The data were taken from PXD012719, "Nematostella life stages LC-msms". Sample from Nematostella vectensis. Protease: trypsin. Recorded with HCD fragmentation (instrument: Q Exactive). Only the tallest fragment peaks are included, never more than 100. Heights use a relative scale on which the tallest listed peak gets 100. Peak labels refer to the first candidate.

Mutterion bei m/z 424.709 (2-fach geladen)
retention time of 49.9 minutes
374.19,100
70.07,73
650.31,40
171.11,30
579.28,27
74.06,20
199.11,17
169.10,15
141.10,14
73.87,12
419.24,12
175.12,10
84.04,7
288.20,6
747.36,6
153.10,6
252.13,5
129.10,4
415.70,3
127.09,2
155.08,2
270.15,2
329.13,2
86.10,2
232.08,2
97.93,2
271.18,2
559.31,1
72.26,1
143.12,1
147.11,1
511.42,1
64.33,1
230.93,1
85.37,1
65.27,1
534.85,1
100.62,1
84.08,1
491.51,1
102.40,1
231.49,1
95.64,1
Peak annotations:
  70.07 immonium P
  74.06 a1
  86.10 immonium L/I
  141.10 int(PA-CO)
  169.10 int(PA)
  171.11 a2
  175.12 y1
  199.11 b2
  232.08 int(AC(+57.02))
  252.13 b3-H2O
  270.15 b3
  271.18 y2-NH3
  288.20 y2
  329.13 int(PAC(+57.02))
  374.19 y6 2+
  415.70 precursor-H2O 2+
  419.24 y3
  579.28 y4
  650.31 y5
  747.36 y6
Peptide matches:
1. TPAC(+57.02)MLR | 0.99
Mods: carbamidomethylation on C4; Calculated monoisotopic mass: 847.4044 Da; Order taken from the database: none